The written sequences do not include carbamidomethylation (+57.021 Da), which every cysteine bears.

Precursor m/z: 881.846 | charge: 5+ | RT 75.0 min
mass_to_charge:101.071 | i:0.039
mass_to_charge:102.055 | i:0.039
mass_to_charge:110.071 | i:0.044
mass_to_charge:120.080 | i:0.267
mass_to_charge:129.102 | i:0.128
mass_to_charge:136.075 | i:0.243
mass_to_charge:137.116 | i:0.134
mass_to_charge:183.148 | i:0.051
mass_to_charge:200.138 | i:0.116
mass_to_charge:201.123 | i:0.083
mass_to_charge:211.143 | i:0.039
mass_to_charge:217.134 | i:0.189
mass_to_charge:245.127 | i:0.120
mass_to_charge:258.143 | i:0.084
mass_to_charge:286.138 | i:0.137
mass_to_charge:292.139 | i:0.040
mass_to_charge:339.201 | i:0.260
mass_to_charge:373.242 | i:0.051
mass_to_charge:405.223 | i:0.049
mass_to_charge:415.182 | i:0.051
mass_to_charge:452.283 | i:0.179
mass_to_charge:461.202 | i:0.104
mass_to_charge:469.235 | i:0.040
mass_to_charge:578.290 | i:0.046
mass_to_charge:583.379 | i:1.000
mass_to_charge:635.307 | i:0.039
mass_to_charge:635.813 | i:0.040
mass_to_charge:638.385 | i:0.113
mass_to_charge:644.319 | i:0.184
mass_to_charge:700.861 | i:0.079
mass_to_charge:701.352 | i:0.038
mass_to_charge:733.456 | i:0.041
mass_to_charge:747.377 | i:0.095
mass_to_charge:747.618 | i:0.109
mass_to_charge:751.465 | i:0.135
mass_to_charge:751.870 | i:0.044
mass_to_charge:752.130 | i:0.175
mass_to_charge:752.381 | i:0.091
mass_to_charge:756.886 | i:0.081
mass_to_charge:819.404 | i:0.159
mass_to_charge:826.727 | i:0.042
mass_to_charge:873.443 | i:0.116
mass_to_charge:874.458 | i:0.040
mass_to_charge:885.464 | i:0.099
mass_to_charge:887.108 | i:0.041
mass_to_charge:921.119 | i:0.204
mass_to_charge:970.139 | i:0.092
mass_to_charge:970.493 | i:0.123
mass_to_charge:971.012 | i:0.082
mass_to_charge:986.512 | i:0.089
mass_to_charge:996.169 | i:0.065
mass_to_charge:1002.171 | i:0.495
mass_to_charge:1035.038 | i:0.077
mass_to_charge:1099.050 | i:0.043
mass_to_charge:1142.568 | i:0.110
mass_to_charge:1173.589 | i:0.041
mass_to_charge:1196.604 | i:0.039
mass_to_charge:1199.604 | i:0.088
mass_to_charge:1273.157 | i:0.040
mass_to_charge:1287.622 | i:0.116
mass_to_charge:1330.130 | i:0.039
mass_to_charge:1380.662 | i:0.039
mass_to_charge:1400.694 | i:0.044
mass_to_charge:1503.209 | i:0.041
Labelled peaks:
756.886,y12^2
885.464,y14^2 +EK
1035.038,y17^2 +EGL
1099.050,y18^2 +Q
1142.568,y19^2 +S
887.108,y22^3 +DFL
1002.171,y25^3 +PFT
286.138,b3 +DGI
415.182,b4 +E
819.404,b8
1173.589,b12
1287.622,b13 +N
644.319,b13^2
1400.694,b14 +I
700.861,b14^2
873.443,b17^2 +PFT
129.102,y1-H2O
578.290,b12-H2O^2
635.307,b13-H2O^2
635.813,b13-NH3^2
258.143,a3
292.139,internal PGH
405.223,internal PGHI
461.202,internal PFTD
101.071,Imm-Q
102.055,Imm-E
110.071,Imm-H
120.080,Imm-F
Candidate: DGIEPGHIPGTVNIPFTDFLSQEGLEKSPEEIRHLFQEK with an M+1 precursor 90%
Formula: C198H303N51O63 | Theoretical neutral mass: 4403.2074 Da | Share of listed intensity explained: 39% | Backbone bonds with an ion: 12 of 38 | Protein match: 3-mercaptopyruvate sulfurtransferase (MPST, P25325) | Protein positions: 198-236 | Neutral mass: 4404.194 Da (M+1 peak) | Stretches of unproven order: D1-I3, P5-I8, P9-V12, P15-T17, D18-L20, E23-L25, E26-K27, S28-K39

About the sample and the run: The sample derives from Homo sapiens. Conditions of this sample: material: cell lysate; method: SILAC, Q Exactive; silac pair: MCF-10A vs MCF-7. The sample was digested using trypsin. Acquired with HCD fragmentation.